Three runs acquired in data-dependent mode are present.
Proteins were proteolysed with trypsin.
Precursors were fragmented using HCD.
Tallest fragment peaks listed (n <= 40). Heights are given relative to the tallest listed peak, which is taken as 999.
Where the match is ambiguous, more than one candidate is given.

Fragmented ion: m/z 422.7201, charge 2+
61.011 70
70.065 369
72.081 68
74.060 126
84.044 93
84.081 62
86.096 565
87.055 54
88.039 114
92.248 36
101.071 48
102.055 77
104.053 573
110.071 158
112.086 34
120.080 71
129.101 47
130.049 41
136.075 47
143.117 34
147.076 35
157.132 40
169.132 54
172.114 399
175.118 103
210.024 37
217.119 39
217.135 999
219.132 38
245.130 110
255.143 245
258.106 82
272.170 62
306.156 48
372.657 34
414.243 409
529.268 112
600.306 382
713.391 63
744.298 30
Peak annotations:
70.065 immonium P
86.096 immonium L/I
88.039 immonium D
104.053 immonium M
112.086 immonium R-NH3
175.118 y1
217.135 a2
245.130 b2
255.143 y2-NH3
258.106 int ADA
272.170 y2
414.243 y4
529.268 y5
600.306 y6
713.391 y7
Putative peptide: MIADAAPR [0.99]
Monoisotopic mass: 843.4273 Da; Matched intensity: 70%; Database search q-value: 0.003; Neutral mass: 843.426 Da